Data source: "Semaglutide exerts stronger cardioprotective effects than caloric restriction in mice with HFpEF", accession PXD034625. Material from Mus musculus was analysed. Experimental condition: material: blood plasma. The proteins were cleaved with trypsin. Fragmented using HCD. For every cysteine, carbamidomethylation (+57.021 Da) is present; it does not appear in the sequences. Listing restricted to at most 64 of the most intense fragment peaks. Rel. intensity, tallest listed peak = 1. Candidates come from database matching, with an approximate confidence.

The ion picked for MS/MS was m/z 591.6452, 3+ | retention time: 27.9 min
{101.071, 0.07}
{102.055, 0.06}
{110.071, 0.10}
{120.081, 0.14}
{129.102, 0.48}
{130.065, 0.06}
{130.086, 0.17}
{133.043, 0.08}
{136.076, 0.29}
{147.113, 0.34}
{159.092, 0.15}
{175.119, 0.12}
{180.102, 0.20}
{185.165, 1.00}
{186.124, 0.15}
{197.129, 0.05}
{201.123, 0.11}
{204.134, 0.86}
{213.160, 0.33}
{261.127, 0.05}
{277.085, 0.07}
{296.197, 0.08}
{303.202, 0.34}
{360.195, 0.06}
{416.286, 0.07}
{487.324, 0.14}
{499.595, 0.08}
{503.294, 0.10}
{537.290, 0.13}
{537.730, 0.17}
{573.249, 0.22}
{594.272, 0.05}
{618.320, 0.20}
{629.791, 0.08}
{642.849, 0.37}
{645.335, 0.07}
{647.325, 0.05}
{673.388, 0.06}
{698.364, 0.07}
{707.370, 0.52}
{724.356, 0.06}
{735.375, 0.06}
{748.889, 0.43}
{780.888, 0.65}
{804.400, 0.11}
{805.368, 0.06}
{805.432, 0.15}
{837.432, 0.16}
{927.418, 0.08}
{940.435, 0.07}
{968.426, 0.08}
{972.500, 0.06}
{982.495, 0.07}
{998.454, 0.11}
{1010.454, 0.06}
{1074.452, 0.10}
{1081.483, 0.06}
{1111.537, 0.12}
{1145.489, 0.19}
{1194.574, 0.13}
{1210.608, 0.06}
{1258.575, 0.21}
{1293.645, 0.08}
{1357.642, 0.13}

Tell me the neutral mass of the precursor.
Take the m/z, subtract 1.00728, multiply what remains by 3, and you get 1771.914 Da.

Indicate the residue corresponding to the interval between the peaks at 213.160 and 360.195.
Peak-to-peak difference 147.035; matches methionine (M) with oxidation, residue mass 147.035.

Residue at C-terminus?
Lysine, symbol K.

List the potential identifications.
VLM(ox)EGVRPSN(deam)ADALVGK
Confidence: 95%

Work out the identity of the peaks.
* 102.055 = Imm-E
* 129.102 = y1-H2O+
* 130.086 = y1-NH3+
* 147.113 = y1+
* 185.165 = a2+
* 186.124 = y2-H2O+
* 204.134 = y2+
* 213.160 = b2+
* 261.127 = int LM(ox)
* 277.085 = int M(ox)E
* 296.197 = b3-CH4SO+
* 303.202 = y3+
* 360.195 = b3+
* 416.286 = y4+
* 487.324 = y5+
* 642.849 = y13++
* 673.388 = y7+
* 698.364 = y14-H2O++
* 707.370 = y14++
* 748.889 = y15-CH4SO++
* 780.888 = y15++
* 805.432 = y16-CH4SO++
* 837.432 = y16++
* 972.500 = y10+
* 1293.645 = b13-CH4SO+
* 1357.642 = b13+

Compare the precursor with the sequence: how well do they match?
theoretical_mz=591.6452; error=0.0 ppm.

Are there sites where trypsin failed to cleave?
It has none.